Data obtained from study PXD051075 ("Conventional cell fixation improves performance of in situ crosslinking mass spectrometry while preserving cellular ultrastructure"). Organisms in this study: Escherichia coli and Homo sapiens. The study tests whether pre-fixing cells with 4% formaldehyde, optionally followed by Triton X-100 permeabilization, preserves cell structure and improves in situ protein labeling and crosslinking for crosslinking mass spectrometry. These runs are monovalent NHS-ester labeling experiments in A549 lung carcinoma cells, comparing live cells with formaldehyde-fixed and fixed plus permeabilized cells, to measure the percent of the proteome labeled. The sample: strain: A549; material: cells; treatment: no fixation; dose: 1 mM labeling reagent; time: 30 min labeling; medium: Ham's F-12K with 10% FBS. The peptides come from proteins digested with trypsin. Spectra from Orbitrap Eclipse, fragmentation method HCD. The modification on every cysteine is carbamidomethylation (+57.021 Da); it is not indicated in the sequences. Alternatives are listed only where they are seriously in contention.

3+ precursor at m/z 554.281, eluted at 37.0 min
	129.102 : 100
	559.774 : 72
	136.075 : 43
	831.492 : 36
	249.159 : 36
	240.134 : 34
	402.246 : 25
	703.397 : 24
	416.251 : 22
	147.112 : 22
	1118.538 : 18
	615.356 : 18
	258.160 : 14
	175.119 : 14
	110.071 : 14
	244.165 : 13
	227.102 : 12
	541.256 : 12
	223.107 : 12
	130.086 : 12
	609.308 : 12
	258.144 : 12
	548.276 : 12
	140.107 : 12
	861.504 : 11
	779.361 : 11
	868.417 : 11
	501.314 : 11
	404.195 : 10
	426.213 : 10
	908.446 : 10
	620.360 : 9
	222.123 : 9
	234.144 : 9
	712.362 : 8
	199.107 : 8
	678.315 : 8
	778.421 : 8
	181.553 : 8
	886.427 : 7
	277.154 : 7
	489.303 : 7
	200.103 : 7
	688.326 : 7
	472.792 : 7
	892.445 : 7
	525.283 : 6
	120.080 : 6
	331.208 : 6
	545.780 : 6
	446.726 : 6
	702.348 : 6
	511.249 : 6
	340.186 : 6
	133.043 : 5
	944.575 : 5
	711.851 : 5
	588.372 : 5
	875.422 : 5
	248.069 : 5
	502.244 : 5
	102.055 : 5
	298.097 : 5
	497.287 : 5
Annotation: a1 = 102.06 | Imm-H = 110.07 | y1-H2O = 129.10 | y1-NH3 = 130.09 | Imm-C(cam) = 133.04 | y1 = 147.11 | b2-H2O = 240.13 | y2 = 244.17 | b2 = 258.14 | int PEI = 340.19 | y3 = 404.20 | b3-H2O = 426.21 | y7^2+ = 446.73 | y8-H2O^2+ = 502.24 | y8^2+ = 511.25 | b4-H2O = 525.28 | y4 = 541.26 | p-H2O^3+ = 548.28 | y9^2+ = 559.77 | y10^2+ = 609.31 | y5 = 678.32 | y11^2+ = 702.35 | y6 = 779.36 | y7-NH3 = 875.42 | y7 = 892.45 | y9 = 1118.54
Call: EKWVPEITHHCPK
Est. probability: 99%
Modifications: only the fixed ones | Chemical formula: C75H113N21O20S | Bonds covered: 11 of 12 | Protein: Cell division control protein 42 homolog (CDC42, P60953) | Organism: Homo sapiens | Observed mass: 1659.821 Da
Likely also present: YLKDVTLQK, charge 2, m/z 554.32; its peaks: b2 = 277.15 | y4 = 489.30 | y5 = 588.37 | y6 = 703.40 | y7 = 831.49 | y8 = 944.58